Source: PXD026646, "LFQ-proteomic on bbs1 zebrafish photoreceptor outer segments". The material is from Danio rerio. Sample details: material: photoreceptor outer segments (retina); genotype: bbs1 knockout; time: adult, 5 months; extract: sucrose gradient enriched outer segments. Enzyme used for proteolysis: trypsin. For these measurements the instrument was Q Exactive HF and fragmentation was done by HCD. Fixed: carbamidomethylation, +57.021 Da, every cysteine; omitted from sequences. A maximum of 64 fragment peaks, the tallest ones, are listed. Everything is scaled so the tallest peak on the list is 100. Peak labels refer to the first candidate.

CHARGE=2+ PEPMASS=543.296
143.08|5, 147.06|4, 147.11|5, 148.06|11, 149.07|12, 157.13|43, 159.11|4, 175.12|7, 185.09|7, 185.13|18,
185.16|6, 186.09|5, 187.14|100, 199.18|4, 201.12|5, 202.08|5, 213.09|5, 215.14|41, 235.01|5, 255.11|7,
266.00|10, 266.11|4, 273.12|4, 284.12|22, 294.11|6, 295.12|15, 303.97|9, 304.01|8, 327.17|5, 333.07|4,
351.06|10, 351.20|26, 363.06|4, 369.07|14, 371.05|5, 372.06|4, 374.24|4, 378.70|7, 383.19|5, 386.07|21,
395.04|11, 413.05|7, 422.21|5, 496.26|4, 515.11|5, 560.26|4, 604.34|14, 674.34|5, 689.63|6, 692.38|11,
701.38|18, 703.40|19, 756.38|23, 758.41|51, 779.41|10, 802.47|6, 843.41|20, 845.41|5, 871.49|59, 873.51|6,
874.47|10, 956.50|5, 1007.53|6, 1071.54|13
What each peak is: 147.11 y1 | 185.09 a2 | 213.09 b2 | 266.11 b3-H2O | 284.12 b3 | 383.19 b4 | 604.34 y6 | 703.40 y7 | 802.47 y8 | 873.51 y9
Assignment: DPAVVGELASK
Reliability: 0.90
Matched intensity: 12%
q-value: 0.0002
From protein: Succinate--CoA ligase [GDP-forming] subunit beta, mitochondrial (suclg2, F1R7X5)
Protein's organism: Danio rerio
Measured neutral mass: 1084.577 Da
Residues whose order the peaks leave open: D1-P2, G6-S10